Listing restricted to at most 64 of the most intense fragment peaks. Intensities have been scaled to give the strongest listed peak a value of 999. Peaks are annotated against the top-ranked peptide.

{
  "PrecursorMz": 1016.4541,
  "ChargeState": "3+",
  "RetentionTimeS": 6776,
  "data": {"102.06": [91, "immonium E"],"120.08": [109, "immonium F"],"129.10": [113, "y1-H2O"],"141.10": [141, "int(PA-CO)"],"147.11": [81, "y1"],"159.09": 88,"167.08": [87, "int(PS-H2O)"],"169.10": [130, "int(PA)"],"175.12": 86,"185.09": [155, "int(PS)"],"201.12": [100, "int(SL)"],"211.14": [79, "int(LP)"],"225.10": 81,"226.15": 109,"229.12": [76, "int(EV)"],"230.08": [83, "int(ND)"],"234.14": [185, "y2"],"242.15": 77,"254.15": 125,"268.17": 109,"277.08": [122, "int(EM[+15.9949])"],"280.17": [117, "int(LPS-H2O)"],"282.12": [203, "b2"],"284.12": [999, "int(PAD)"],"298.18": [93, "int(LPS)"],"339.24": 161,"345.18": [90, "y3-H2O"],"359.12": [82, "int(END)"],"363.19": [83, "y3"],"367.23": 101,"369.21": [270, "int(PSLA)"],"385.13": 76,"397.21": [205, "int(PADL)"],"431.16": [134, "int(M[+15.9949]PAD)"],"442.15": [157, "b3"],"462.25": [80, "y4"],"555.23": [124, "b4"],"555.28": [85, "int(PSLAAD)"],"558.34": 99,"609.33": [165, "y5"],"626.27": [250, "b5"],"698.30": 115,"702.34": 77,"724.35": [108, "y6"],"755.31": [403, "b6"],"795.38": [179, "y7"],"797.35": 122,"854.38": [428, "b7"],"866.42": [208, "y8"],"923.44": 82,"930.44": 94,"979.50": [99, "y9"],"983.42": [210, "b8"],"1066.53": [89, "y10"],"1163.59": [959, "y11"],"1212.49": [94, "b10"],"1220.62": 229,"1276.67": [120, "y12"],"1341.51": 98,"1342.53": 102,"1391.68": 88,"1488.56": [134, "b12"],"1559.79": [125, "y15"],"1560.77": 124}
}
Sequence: [+57.0215]-SHC[+57.0215]IAEVENDEM[+15.9949]PADLPSLAADFVESK [about even, 50%] or SH[+57.0215]C[+57.0215]IAEVENDEM[+15.9949]PADLPSLAADFVESK [less likely, 25%]
The doubt is over which residue is modified.
Observed mass: 3046.340 Da

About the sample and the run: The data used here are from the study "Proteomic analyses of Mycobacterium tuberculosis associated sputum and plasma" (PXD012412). The study covers Mycobacterium tuberculosis and Homo sapiens. Recorded for this sample: extract: FASP tryptic digest. Digestion protease: trypsin. The instrument in this experiment was Q Exactive; ions were fragmented by HCD.